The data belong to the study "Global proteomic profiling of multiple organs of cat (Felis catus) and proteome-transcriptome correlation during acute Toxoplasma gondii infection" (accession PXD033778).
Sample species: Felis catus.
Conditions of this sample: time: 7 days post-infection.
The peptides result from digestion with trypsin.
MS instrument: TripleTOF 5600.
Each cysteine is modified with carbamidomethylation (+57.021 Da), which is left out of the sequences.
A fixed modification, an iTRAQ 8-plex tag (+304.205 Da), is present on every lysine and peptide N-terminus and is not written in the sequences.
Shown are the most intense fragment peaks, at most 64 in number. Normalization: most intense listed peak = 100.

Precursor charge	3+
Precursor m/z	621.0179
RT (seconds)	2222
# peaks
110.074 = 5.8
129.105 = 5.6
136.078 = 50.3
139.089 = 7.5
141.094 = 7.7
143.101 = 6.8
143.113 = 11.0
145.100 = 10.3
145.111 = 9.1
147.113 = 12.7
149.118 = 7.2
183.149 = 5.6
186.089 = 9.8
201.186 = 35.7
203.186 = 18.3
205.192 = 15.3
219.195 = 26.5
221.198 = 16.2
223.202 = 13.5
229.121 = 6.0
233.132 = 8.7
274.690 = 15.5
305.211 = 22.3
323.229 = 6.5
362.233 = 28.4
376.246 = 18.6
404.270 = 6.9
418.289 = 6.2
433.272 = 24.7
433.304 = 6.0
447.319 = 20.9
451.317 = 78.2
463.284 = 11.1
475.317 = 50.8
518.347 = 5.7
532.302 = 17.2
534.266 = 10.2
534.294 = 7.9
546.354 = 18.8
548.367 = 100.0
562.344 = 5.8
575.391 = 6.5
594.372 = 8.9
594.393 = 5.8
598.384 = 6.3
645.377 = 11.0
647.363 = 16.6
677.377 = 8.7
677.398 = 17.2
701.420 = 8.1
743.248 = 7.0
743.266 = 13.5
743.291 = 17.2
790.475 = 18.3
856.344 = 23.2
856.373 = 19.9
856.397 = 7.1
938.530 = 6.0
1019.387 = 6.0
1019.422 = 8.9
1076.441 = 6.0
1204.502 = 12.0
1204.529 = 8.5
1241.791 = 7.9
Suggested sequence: QIMLLEQSYK
Conf.: 90%
PTMs: only the fixed ones; Formula: C70[13C]14H141N19[15N]2O23S; Monoisotopic mass: 1860.0640 Da; Precursor error: -17.3 ppm; Source protein: Vacuolar protein sorting 13 homolog C (VPS13C, A0ABI7ZRU8); Taxon: Felis catus; Order not fixed by the main ion series: L5-Q7, S8-Y9
Ion assignments: 136.078 [imm. Y] | 305.211 [whole tag] | 433.272 [b1] | 433.304 [y1-H2O] | 451.317 [y1] | 546.354 [b2] | 677.398 [b3] | 701.420 [y3] | 790.475 [b4]